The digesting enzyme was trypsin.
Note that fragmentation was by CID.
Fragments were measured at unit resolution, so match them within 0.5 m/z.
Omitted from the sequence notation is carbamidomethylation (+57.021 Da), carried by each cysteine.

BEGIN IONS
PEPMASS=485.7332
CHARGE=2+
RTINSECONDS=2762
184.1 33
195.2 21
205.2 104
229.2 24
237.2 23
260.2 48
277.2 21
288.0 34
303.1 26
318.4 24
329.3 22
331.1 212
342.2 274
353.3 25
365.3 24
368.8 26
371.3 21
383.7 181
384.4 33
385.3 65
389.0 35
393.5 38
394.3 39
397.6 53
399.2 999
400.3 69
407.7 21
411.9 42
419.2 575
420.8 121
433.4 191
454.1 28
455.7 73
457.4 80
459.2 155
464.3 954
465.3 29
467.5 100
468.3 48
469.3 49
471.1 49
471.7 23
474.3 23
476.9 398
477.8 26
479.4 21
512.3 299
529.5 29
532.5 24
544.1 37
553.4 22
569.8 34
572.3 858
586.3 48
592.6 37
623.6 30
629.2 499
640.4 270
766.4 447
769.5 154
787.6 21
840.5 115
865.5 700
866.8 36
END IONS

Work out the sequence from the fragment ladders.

For the precursor at m/z 485.7332 in charge state 2+, the neutral mass is 969.452 Da.

y fragments, read from the C-terminus, starting with one water and one proton (19.018):
y? 205.2: +186.2 = a gap that may be W, or A + D, or E + G, or S + V (this step gives no order)
y? 342.2: +137.0 = H
y? 399.2: +57.0 = G
y? 512.3: +113.1 = L/I
y? 640.4: +128.1 = K/Q
y? 769.5: +129.1 = E
y? 840.5: +71.0 = A
Gap between the last y ion and the whole peptide (MH+): 130.0 = an unresolved gap

b series from the N-terminal end, starting value H+ (1.007):
b? 331.1: +330.1 = an unresolved gap
b? 459.2: +128.1 = K/Q
b? 572.3: +113.1 = L/I
b? 629.2: +56.9 = G
b? 766.4: +137.2 = H
b? 865.5: +99.1 = V
MH+ minus water minus the last b ion: 86.9 = S

Putting the steps together: [130.0 Da]AE(K/Q)LGHVS. This is not a full sequence. Each L may be isoleucine.

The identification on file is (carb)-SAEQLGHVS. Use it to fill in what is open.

- (carb)-S: calculated 130.038, observed 130.0
The peptide's calculated mass is 969.452 Da.

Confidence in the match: fairly confident, 90%
Peak annotations: 184.1: b2-H2O; 205.2: y2; 303.1: a3; 331.1: b3; 342.2: y3; 383.7: b7++; 385.3: y7++; 399.2: y4; 400.3: y4 M+1; 420.8: y8++; 433.4: b8++; 459.2: b4; 476.9: precursor-H2O++; 512.3: y5; 572.3: b5; 629.2: b6; 640.4: y6; 766.4: b7; 769.5: y7; 840.5: y8; 865.5: b8